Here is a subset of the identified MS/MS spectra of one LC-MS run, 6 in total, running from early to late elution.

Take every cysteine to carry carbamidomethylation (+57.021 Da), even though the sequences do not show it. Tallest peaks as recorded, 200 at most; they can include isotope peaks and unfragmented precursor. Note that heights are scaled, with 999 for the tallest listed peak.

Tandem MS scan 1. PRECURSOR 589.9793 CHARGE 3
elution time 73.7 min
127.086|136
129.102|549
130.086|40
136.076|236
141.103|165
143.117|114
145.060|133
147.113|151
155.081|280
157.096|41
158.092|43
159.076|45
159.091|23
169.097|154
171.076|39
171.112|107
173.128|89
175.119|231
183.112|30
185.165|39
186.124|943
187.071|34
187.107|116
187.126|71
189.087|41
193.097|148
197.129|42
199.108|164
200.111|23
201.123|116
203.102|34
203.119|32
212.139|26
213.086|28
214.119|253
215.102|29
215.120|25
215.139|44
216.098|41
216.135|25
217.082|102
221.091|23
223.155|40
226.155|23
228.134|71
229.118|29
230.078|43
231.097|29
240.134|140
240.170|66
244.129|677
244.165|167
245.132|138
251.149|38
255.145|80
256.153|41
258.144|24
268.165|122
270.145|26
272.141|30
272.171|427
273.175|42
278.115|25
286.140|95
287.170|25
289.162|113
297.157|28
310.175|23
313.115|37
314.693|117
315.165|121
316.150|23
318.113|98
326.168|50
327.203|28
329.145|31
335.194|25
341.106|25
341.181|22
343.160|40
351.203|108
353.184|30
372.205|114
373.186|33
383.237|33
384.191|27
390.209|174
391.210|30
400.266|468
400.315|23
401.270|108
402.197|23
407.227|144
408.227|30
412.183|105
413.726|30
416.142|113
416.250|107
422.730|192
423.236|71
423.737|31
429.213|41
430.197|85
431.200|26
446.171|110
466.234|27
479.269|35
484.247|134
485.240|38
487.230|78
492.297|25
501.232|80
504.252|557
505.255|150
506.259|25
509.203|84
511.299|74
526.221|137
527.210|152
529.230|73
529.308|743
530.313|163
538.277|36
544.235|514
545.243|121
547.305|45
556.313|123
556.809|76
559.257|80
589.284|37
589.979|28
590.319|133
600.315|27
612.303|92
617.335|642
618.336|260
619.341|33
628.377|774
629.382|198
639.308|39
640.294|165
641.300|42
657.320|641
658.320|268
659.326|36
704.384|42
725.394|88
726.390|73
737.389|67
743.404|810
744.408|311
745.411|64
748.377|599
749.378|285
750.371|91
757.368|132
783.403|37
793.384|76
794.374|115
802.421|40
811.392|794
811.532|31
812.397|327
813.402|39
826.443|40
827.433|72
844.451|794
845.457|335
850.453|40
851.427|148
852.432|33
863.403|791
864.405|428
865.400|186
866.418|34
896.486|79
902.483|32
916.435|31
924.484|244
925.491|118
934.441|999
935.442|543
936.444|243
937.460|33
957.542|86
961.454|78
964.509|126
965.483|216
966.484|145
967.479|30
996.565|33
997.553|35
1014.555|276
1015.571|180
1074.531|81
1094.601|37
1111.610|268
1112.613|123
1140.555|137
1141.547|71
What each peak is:
- PG-CO internal, 127.086
- GL-CO internal, 143.117
- PG internal, 155.081
- y1-NH3, 158.092
- GE-CO internal, 159.076
- b2-NH3, 169.097
- GL internal, 171.112
- y1, 175.119
- b2, 186.124
- GE internal, 187.071
- DV-CO internal, 187.107
- b2 iso1, 187.126
- TD-CO internal, 189.087
- LT-H2O internal, 197.129
- DL-CO internal, 201.123
- DV internal, 215.102
- LT internal, 215.139
- TD internal, 217.082
- KP internal, 226.155
- DL internal, 229.118
- ND internal, 230.078
- EK-H2O internal, 240.134
- y2-NH3, 255.145
- y4-H2O(2+), 256.153
- EK internal, 258.144
- LPG internal, 268.165
- y2, 272.171
- y2 iso1, 273.175
- a3, 287.170
- b3-H2O, 297.157
- y5(2+), 314.693
- b3, 315.165
- TDV internal, 316.150
- DLP internal, 326.168
- NDL internal, 343.160
- y6(2+), 372.205
- y3-NH3, 383.237
- y3, 400.266
- y3 iso1, 401.270
- b4-NH3, 412.183
- y7-H2O(2+), 413.726
- GEND internal, 416.142
- y7(2+), 422.730
- b4, 429.213
- y8(2+), 479.269
- y4-H2O, 511.299
- b5-H2O, 526.221
- b5-NH3, 527.210
- y4, 529.308
- y4 iso1, 530.313
- b5, 544.235
- b5 iso1, 545.243
- y10-H2O(2+), 547.305
- y10(2+), 556.313
- y10(2+) iso1, 556.809
- precursor(3+), 589.979
- y5, 628.377
- y5 iso1, 629.382
- b6-H2O, 639.308
- b6-NH3, 640.294
- b6-NH3 iso1, 641.300
- b6, 657.320
- b6 iso1, 658.320
- b6 iso2, 659.326
- y6-H2O, 725.394
- y6, 743.404
- y6 iso1, 744.408
- y6 iso2, 745.411
- a8, 783.403
- b8-H2O, 793.384
- b8-NH3, 794.374
- b8, 811.392
- b8 iso1, 812.397
- b8 iso2, 813.402
- y7-H2O, 826.443
- y7-NH3, 827.433
- y7, 844.451
- y7 iso1, 845.457
- a9, 896.486
- b9, 924.484
- b9 iso1, 925.491
- y8, 957.542
- y9, 1014.555
- y10, 1111.610
- y10 iso1, 1112.613
- b11, 1140.555
Matches: {"KGENDLPGLTDVEKPR": 0.99}
Chemical formula: C75H126N22O27

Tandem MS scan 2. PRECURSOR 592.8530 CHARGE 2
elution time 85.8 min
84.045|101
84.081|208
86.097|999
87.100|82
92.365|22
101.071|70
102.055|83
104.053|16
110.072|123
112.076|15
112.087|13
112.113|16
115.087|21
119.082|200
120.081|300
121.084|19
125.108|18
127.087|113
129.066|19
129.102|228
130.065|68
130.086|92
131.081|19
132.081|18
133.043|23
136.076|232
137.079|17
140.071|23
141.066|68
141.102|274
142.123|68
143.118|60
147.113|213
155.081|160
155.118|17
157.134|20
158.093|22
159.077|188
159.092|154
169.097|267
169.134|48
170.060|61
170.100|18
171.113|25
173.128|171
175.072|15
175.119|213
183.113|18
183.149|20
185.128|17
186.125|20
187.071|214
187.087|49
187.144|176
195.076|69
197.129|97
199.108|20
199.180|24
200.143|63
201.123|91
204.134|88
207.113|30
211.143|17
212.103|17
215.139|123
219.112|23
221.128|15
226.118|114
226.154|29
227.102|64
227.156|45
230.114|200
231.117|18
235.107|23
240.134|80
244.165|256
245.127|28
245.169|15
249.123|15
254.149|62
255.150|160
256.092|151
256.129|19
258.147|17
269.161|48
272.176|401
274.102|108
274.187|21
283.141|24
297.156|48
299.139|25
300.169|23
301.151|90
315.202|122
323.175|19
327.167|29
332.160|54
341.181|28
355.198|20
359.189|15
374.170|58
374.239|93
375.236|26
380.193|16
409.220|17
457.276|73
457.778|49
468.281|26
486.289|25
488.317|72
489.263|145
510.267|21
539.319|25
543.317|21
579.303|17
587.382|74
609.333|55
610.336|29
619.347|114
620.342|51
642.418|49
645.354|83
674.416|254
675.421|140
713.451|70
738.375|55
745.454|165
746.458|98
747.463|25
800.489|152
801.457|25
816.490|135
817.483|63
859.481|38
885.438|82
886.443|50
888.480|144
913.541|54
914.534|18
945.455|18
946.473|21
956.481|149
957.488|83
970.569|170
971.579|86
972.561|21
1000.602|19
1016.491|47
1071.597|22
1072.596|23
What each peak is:
- Imm-L/I, 86.097
- Imm-L/I iso1, 87.100
- Imm-R-NH3, 112.087
- y1-NH3, 158.093
- y1, 175.119
- a2, 187.144
- b2-H2O, 197.129
- b2, 215.139
- GPA internal, 226.118
- PAA internal, 240.134
- a3, 244.165
- a3 iso1, 245.169
- b3-H2O, 254.149
- TGP internal, 256.129
- y2, 274.187
- GPAA internal, 297.156
- TGPA internal, 327.167
- y3, 375.236
- y9(2+), 457.276
- y9(2+) iso1, 457.778
- y4, 488.317
- PAASVL internal, 539.319
- y5, 587.382
- y6, 674.416
- y6 iso1, 675.421
- y7, 745.454
- y7 iso1, 746.458
- y7 iso2, 747.463
- y8, 816.490
- y9, 913.541
- y10, 970.569
- y10 iso1, 971.579
- y11, 1071.597
- y11 iso1, 1072.596
Matches: {"ITGPAASVLTVR": 0.99}
Chemical formula: C52H93N15O16
Probably co-isolated: TQAFEVTFSR/2 at m/z 593.30, with b2 230.114, b3 301.151, y3 409.220, y4 510.267, y5 609.333, y6 738.375, y7 885.438, y8 956.481

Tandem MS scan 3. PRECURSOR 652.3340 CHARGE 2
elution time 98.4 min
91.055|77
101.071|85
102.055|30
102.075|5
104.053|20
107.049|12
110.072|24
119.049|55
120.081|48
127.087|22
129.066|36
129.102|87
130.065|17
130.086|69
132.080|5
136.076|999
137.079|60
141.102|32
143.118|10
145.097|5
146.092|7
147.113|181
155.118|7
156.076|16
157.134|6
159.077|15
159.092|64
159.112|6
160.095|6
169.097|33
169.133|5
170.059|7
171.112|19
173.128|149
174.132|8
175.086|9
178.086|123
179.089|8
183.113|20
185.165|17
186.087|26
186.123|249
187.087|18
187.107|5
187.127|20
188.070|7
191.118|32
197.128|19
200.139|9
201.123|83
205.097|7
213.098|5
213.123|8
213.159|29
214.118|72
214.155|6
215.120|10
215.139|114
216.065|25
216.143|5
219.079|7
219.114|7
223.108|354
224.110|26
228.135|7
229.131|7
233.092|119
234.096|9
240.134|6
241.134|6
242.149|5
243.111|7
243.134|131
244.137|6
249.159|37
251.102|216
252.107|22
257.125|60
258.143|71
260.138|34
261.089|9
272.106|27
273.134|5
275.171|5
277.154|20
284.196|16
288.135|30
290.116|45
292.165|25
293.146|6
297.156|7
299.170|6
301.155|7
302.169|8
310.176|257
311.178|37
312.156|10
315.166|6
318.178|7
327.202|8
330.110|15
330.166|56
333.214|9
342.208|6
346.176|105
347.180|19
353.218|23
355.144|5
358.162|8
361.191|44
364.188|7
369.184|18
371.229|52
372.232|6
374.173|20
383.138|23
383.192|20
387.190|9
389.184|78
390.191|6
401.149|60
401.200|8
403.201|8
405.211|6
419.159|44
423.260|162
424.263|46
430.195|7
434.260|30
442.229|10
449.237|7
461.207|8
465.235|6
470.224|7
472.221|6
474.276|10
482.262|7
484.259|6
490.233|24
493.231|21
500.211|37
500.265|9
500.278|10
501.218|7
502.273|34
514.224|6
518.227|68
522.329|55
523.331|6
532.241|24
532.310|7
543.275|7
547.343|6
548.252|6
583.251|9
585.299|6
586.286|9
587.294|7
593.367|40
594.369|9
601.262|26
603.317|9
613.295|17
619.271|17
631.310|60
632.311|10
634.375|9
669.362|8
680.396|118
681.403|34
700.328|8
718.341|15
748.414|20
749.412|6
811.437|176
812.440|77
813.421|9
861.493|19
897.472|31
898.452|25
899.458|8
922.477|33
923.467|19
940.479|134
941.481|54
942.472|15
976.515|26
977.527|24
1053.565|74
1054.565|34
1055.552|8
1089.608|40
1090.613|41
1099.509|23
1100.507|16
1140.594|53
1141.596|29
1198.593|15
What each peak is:
- Imm-E, 102.055
- Imm-M, 104.053
- y1-H2O, 129.102
- y1-NH3, 130.086
- Imm-Y, 136.076
- Imm-Y iso1, 137.079
- AV-CO internal, 143.118
- y1, 147.113
- SA internal, 159.077
- AV internal, 171.112
- SL-CO internal, 173.128
- SL-CO internal iso1, 174.132
- SL-H2O internal, 183.113
- VI-CO internal, 185.165
- SL internal, 201.123
- VI internal, 213.159
- LE-CO internal, 215.139
- LE-CO internal iso1, 216.143
- MS internal, 219.079
- a2, 223.108
- a2 iso1, 224.110
- b2-H2O, 233.092
- b2-H2O iso1, 234.096
- SAV-H2O internal, 240.134
- LE internal, 243.134
- LE internal iso1, 244.137
- IY-CO internal, 249.159
- b2, 251.102
- b2 iso1, 252.107
- SAV internal, 258.143
- EM internal, 261.089
- MSA-H2O internal, 272.106
- IY internal, 277.154
- AVI internal, 284.196
- MSA internal, 290.116
- y2-H2O, 292.165
- y2-NH3, 293.146
- y2, 310.176
- y2 iso1, 311.178
- SLE-H2O internal, 312.156
- SLE internal, 330.166
- b3-H2O, 346.176
- b3-H2O iso1, 347.180
- b3, 364.188
- SAVI internal, 371.229
- SAVI internal iso1, 372.232
- LEM internal, 374.173
- MSAV internal, 389.184
- EMSA internal, 419.159
- y3, 423.260
- y3 iso1, 424.263
- SLEM internal, 461.207
- a4, 465.235
- b4, 493.231
- y4, 522.329
- y4 iso1, 523.331
- y5, 593.367
- y5 iso1, 594.369
- y6, 680.396
- y6 iso1, 681.403
- y7, 811.437
- y7 iso1, 812.440
- y8-H2O, 922.477
- y8, 940.479
- y8 iso1, 941.481
- y9, 1053.565
- y9 iso1, 1054.565
- y10, 1140.594
- y10 iso1, 1141.596
Matches: {"YSLEMSAVIYK": 0.99}
Chemical formula: C60H94N12O18S

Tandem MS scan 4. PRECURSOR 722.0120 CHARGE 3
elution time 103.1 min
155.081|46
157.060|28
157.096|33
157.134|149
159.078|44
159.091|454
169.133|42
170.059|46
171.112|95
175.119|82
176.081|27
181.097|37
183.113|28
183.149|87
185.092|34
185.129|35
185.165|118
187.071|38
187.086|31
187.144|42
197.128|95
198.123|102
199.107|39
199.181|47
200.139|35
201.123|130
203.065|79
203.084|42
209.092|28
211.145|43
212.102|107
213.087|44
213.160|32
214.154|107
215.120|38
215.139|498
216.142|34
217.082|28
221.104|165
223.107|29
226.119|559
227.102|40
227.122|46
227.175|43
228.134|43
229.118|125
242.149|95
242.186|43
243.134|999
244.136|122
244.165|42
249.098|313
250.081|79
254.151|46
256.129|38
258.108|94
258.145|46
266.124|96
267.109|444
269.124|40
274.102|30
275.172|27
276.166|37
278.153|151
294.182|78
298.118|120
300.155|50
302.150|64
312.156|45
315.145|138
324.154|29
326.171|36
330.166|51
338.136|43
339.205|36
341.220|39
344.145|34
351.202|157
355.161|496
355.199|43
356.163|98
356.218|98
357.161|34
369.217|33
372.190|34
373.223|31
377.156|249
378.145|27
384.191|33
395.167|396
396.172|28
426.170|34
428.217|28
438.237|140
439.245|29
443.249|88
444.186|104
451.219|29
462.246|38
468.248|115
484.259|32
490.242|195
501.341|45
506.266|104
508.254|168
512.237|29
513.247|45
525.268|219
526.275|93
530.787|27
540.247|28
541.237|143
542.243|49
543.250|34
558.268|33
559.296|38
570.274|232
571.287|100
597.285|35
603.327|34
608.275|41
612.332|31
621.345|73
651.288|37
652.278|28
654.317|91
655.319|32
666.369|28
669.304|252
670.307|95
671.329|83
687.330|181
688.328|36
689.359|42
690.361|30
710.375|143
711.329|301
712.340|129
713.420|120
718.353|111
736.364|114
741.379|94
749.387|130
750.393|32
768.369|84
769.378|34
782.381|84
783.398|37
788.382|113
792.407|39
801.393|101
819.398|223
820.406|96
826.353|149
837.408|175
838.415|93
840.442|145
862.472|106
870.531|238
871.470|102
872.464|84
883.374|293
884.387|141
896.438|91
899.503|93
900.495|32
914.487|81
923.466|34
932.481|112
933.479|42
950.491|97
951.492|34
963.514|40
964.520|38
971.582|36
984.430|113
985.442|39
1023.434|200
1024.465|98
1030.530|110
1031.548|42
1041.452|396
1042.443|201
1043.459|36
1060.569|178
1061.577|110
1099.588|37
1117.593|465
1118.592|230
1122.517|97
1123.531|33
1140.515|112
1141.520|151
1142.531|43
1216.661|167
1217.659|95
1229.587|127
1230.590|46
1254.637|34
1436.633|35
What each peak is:
- Imm-W, 159.091
- a2, 215.139
- a2 iso1, 216.142
- b2, 243.134
- b2 iso1, 244.136
- VGT internal, 258.145
- TGD internal, 274.102
- y2, 294.182
- IPQ internal, 339.205
- y3, 351.202
- PQE internal, 355.161
- PQE internal iso1, 356.163
- b3, 356.218
- y4, 438.237
- y4 iso1, 439.245
- QEW internal, 444.186
- EIPQ internal, 468.248
- y5, 525.268
- y5 iso1, 526.275
- PQEW internal, 541.237
- PQEW internal iso1, 542.243
- PQEW internal iso2, 543.250
- y6, 654.317
- y6 iso1, 655.319
- PQEWQ internal, 669.304
- PQEWQ internal iso1, 670.307
- b6, 710.375
- y7, 711.329
- PQEWQV internal, 768.369
- PQEWQV internal iso1, 769.378
- y8, 826.353
- y9, 883.374
- b7, 896.438
- y10, 984.430
- y10 iso1, 985.442
- y11-H2O, 1023.434
- y11, 1041.452
- y12-H2O, 1122.517
- y12, 1140.515
- y12 iso1, 1141.520
- y12 iso2, 1142.531
- y14-H2O, 1436.633
Matches: {"IEIPQEWQVGTGDGESSGFK": 0.99}
Chemical formula: C95H142N24O34
Probably co-isolated: EHQIIDTLVGPTLKDEVMK/3 at m/z 722.72, with b2 267.109, y2 278.153, b3 395.167, y4 506.266, b4 508.254, b6 736.364, y6 749.387, b7 837.408, y7 862.472, b8 950.491, y8 963.514, y9 1060.569, y10 1117.593, y11 1216.661

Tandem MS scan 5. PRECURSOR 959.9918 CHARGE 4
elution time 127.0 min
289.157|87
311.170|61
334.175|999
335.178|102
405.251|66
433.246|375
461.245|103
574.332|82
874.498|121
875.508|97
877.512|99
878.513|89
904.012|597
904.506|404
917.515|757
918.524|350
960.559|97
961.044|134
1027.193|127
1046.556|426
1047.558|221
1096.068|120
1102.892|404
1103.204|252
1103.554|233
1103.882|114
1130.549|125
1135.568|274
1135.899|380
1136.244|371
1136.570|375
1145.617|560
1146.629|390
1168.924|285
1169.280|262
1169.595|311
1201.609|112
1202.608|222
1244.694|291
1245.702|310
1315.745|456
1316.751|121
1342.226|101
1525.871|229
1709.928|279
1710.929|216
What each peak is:
- y2, 289.157
- b3, 334.175
- b3 iso1, 335.178
- a4, 405.251
- b4, 433.246
- y4, 461.245
- y5, 574.332
- y8, 917.515
- y8 iso1, 918.524
- y9, 1046.556
- y9 iso1, 1047.558
- y19(2+), 1096.068
- y29(3+), 1135.568
- y29(3+) iso1, 1135.899
- y10, 1145.617
- y10 iso1, 1146.629
- y31(3+), 1201.609
- y11, 1244.694
- y11 iso1, 1245.702
- y12, 1315.745
- y12 iso1, 1316.751
Matches: {"AYVVVNDACYHQIISHWLNTHAVVEPFVIATNR": 0.90}
Chemical formula: C175H262N48O48S

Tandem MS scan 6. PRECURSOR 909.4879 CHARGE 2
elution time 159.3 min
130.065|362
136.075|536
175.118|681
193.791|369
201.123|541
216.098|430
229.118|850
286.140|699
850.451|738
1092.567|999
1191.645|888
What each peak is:
- y1, 175.118
- a2, 201.123
- GTG internal, 216.098
- b2, 229.118
- b3, 286.140
- y8, 850.451
- y10, 1092.567
- y11, 1191.645
Matches: {"DLGIDLVIEGTGVFVDR": 0.90}
Chemical formula: C81H132N20O27

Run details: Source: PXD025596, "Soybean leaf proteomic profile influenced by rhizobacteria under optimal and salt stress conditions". The sample under study is from Glycine max. Sample conditions: material: leaf; setting: growth chamber, vermiculite; time: 28 days after planting. Digestion enzyme: trypsin. The mass spectrometer was Q Exactive HF.